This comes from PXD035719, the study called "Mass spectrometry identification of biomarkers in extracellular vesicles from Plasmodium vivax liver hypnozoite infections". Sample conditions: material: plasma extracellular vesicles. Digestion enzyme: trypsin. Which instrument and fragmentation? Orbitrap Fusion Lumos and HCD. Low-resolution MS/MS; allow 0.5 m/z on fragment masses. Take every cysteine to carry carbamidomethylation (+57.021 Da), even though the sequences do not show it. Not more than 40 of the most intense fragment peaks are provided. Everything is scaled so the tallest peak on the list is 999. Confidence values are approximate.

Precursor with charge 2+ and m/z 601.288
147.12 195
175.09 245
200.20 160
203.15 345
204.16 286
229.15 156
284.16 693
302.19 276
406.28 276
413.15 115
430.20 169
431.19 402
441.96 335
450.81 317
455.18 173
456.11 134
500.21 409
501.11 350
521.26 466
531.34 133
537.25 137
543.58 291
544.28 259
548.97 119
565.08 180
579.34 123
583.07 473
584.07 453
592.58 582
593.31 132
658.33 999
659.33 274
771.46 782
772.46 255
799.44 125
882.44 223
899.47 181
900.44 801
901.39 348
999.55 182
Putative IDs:
1. DSVQ(+0.98)IHDTTGK: 0.99
Formula: C49H80N14O21
Matched intensity: 70%
Cleavages seen: 8 of 10
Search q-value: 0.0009
Order taken from the database: D1-S2
Identified fragments:
147.12 195 y1
175.09 245 a2
200.20 160 unknown
203.15 345 b2
204.16 286 y2
229.15 156 unknown
284.16 693 b3-H2O
302.19 276 b3
406.28 276 y4
413.15 115 b4-H2O
430.20 169 unknown
431.19 402 b4
441.96 335 unknown
450.81 317 y8 2+
455.18 173 unknown
456.11 134 unknown
500.21 409 y9 2+ or b9 2+
501.11 350 unknown
521.26 466 y5
531.34 133 unknown
537.25 137 unknown
543.58 291 unknown
544.28 259 b5
548.97 119 unknown
565.08 180 unknown
579.34 123 unknown
583.07 473 unknown
584.07 453 unknown
592.58 582 parent-H2O 2+
593.31 132 unknown
658.33 999 y6
659.33 274 y6 13C
771.46 782 y7
772.46 255 y7 13C
799.44 125 unknown
882.44 223 y8-H2O
899.47 181 unknown
900.44 801 y8
901.39 348 y8 13C
999.55 182 y9